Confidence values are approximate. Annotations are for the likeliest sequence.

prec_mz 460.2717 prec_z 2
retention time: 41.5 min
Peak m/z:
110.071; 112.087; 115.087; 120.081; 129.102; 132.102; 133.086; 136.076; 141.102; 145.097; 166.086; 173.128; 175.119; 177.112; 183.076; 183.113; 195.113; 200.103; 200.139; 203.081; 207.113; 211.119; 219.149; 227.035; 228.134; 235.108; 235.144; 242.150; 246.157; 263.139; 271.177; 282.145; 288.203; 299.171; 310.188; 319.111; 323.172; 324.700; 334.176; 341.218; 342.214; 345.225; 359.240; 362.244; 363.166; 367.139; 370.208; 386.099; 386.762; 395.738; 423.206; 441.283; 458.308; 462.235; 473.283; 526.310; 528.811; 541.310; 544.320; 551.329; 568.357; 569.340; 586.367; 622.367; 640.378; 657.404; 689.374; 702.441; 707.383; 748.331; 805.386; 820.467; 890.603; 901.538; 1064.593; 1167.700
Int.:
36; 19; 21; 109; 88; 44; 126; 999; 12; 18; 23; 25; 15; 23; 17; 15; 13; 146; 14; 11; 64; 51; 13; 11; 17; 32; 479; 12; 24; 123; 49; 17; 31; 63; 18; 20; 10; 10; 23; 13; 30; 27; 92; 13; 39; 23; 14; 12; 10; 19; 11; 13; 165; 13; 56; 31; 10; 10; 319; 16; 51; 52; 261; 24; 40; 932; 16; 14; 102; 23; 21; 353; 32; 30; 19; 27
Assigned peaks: 132.102 = y1, 288.203 = y2, 359.240 = y3, 458.308 = y4, 586.367 = y5, 657.404 = y6, 820.467 = y7, 263.139 = b2, 334.176 = b3, 462.235 = b4, 271.177 = y2-NH3, 342.214 = y3-NH3, 441.283 = y4-NH3, 569.340 = y5-NH3, 640.378 = y6-NH3, 235.144 = a2, 200.103 = internal-AQ, 200.139 = internal-QV-CO, 207.113 = internal-YA-CO, 228.134 = internal-QV, 235.108 = internal-YA, 299.171 = internal-AQV, 363.166 = internal-YAQ, 370.208 = internal-AQVA, 112.087 = imm. R-NH3, 136.076 = imm. Y
Peptide: VYAQVARL
Est. probability: 0.99
Next best: -
PTMs: none
Intensity explained: 71%
Backbone bonds with an ion: 7 of 7
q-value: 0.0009
Source protein: Paired amphipathic helix protein Sin3a (SIN3A, Q96ST3)
Residues: 358-365
Species: Homo sapiens
Observed mass: 918.529 Da

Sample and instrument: Organism of origin: Homo sapiens. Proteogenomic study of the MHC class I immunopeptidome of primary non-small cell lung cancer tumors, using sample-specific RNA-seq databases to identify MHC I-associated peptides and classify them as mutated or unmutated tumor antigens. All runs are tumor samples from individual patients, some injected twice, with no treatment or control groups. Sample conditions: material: lung tumor tissue; clinical group: non-small cell lung carcinoma; extract: MHC class I immunoprecipitation (W6/32), eluted peptides. Enzyme: none (no digestion step). What were the spectra measured on? orbitrap.